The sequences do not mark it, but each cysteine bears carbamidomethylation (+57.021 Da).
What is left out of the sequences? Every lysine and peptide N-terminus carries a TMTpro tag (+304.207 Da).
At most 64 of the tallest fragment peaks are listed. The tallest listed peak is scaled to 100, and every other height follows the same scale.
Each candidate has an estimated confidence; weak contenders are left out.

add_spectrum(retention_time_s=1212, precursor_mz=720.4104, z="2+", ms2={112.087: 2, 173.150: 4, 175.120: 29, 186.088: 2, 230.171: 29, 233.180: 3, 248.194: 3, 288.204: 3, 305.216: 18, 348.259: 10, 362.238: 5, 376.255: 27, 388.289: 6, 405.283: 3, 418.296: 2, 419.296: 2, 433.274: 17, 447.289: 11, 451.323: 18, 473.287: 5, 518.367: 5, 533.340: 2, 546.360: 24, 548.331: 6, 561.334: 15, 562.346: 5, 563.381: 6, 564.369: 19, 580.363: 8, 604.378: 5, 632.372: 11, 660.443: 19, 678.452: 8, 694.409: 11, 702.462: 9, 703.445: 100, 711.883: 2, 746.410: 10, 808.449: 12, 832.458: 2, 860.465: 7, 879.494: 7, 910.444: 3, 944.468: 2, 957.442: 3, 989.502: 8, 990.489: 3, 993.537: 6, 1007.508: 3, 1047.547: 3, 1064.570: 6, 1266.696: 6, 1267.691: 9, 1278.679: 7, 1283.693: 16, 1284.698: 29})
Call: AANANNEK
Match confidence: 99%
Alternatives: none in contention
PTMs: only the fixed ones | Formula: C48[13C]14H104N14[15N]4O20 | Calculated mass: 1438.8025 Da | Mass error: +2.6 ppm | Matched intensity: 34% | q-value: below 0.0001 | Protein match: Gamma-aminobutyric acid receptor subunit beta-2 (Gabrb2, P63137) | Neutral mass: 1438.806 Da | Order not fixed by the main ion series: none
Labelled peaks: 305.216 (tag ion) | 348.259 (a1) | 376.255 (b1) | 419.296 (a2) | 447.289 (b2) | 451.323 (y1) | 533.340 (a3) | 561.334 (b3) | 562.346 (y2-H2O) | 580.363 (y2) | 604.378 (a4) | 632.372 (b4) | 694.409 (y3) | 746.410 (b5) | 808.449 (y4) | 832.458 (a6) | 860.465 (b6) | 879.494 (y5) | 989.502 (b7) | 993.537 (y6) | 1047.547 (y7-NH3) | 1064.570 (y7)

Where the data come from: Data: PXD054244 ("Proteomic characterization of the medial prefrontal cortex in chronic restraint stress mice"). Species: Mus musculus. The sample: material: medial prefrontal cortex. Digestion enzyme: trypsin. Which instrument? Orbitrap Fusion Lumos.